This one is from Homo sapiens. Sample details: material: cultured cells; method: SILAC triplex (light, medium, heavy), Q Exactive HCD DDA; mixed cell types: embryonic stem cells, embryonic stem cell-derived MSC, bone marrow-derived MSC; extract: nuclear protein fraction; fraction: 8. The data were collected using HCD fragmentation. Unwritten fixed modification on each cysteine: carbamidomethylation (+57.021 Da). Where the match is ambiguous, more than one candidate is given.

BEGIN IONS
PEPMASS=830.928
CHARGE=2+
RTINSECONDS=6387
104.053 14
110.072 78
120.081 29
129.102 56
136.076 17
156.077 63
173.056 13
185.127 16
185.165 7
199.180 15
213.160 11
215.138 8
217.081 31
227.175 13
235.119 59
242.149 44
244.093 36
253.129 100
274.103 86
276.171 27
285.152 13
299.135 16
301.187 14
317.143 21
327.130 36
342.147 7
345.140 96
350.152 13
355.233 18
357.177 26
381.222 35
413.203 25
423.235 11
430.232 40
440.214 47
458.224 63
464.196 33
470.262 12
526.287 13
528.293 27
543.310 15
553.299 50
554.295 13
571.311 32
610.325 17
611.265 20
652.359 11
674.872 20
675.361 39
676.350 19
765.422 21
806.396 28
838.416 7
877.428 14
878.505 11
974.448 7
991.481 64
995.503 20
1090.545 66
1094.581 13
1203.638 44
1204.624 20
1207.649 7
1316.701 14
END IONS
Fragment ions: 156.077 = y1 +H; 253.129 = y2 +P; 381.222 = y3 +K; 528.293 = y4 +F; 675.361 = y5 +F; 806.396 = y6 +M; 877.428 = y7 +A; 991.481 = y8 +N; 1090.545 = y9 +V; 1203.638 = y10 +L; 1316.701 = y11 +L; 217.081 = b2 +TD; 274.103 = b3 +G; 345.140 = b4 +A; 458.224 = b5 +L; 571.311 = b6 +L; 235.119 = y2-H2O; 974.448 = y8-NH3; 327.130 = b4-H2O; 440.214 = b5-H2O; 553.299 = b6-H2O; 652.359 = b7-H2O; 317.143 = a4; 430.232 = a5; 543.310 = a6; 173.056 = int. DG; 185.127 = int. AL; 185.165 = int. LV-CO; 199.180 = int. LL-CO; 213.160 = int. LV; 227.175 = int. LL; 242.149 = int. GAL; 244.093 = int. DGA; 276.171 = int. FK; 350.152 = int. AMF; 355.233 = int. GALL; 357.177 = int. DGAL; 423.235 = int. FFK; 464.196 = int. NAMF; 104.053 = imm(M); 110.072 = imm(H); 120.081 = imm(F)
Ranked matches:
* TDGALLVNAMFFKPH, high, 99%
Modifications: none | Elemental formula: C77H117N19O20S | Calculated monoisotopic mass: 1659.8443 Da | Residues the ladder does not order: T1-D2